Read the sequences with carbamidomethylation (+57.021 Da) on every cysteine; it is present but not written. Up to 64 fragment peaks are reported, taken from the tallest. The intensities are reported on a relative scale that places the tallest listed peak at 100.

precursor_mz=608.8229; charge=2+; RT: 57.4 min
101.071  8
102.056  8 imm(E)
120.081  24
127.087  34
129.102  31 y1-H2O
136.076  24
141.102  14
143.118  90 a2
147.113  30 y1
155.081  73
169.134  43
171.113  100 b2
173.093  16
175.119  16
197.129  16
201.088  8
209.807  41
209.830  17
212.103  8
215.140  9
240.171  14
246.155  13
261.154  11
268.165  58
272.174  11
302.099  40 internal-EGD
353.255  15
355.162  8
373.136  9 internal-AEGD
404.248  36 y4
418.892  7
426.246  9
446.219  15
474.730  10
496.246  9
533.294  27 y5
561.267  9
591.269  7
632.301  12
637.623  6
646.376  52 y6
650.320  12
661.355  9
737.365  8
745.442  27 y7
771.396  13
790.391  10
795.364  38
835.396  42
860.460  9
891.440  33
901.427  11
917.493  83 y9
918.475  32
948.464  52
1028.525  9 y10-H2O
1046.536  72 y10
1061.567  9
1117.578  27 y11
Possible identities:
* VAEGDVLEGTVK 0.65
* VAEGDVIEGTVK 0.35
The I/L forms fit the peaks equally well.

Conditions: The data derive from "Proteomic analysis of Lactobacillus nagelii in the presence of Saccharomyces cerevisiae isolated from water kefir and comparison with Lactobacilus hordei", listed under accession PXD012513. Protein cleavage by trypsin. Instrument and fragmentation method: Q Exactive HF, HCD.